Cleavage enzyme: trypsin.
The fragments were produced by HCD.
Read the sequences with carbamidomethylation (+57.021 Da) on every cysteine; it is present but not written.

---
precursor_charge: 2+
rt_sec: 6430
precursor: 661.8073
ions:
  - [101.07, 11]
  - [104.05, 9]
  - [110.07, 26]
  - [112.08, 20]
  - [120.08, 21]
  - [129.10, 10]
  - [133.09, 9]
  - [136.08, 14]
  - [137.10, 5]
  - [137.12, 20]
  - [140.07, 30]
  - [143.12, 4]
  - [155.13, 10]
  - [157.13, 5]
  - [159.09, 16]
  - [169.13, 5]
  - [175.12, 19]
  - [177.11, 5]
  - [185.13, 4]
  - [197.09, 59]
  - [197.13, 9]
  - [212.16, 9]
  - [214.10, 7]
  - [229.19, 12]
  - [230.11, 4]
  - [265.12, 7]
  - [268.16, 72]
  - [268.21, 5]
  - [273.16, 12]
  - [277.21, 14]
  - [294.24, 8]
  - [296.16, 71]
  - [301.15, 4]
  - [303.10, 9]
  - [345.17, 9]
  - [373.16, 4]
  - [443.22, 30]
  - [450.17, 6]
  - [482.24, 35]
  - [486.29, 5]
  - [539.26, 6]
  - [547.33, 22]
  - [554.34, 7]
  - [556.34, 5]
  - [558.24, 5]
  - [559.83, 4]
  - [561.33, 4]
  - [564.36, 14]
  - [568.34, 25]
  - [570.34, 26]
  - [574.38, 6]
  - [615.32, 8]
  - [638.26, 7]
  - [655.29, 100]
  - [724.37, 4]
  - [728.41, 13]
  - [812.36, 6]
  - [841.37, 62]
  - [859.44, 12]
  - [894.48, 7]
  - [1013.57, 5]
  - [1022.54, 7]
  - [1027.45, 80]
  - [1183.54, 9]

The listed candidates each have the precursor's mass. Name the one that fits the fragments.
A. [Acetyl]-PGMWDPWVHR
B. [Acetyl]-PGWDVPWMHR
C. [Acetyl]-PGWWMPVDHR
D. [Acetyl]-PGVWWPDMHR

[Acetyl]-PGVWWPDMHR, listed as D. The counts of b and y ions that match are 4 for A, 5 for B, 4 for C and 11 for D.

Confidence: 0.99
Fragment ions:
104.05  immonium M
110.07  immonium H
112.08  a1
140.07  b1
159.09  immonium W
175.12  y1
197.09  b2
268.16  a3
296.16  b3
443.22  y3
482.24  b4
558.24  y4
638.26  y5-NH3
655.29  y5
841.37  y6
1027.45  y7
1183.54  y9